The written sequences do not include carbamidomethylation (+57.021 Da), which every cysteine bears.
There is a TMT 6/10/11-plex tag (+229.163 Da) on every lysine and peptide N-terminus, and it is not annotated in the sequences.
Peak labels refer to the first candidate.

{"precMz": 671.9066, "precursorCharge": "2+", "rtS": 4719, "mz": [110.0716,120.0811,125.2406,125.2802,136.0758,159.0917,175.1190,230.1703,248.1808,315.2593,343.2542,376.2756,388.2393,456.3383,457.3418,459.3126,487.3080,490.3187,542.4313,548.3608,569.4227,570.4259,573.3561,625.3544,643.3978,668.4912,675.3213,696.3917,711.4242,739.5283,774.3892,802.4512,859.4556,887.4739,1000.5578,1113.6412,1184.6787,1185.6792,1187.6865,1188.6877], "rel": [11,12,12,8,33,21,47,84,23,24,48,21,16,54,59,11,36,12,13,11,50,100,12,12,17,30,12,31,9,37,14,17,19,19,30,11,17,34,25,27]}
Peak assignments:
* 175.12 = y1
* 675.32 = y5
* 774.39 = y6
* 887.47 = y7
* 1000.56 = y8
* 343.25 = b1
* 456.34 = b2
* 569.42 = b3
* 668.49 = b4
* 739.53 = b5
* 315.26 = a1
* 159.09 = immonium W
* 230.17 = whole tag
Proposed peptides:
  LLLVAWQDR (prob. 99%)
Mods: only the fixed ones
Formula: C60[13C]4H104N15[15N]O15
Monoisotopic mass: 1341.7972 Da
Error: +1.1 ppm
Share of listed intensity explained: 43%
Bond coverage: 6 of 8
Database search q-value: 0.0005
Measured neutral mass: 1341.799 Da

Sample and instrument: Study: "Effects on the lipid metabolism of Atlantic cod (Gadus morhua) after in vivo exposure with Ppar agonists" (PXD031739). The sample derives from Gadus morhua. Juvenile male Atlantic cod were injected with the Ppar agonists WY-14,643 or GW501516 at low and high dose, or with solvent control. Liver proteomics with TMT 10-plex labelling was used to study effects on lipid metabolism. Conditions of this sample: material: liver. The digesting enzyme was trypsin. Fragmentation by HCD; spectra measured on Q Exactive.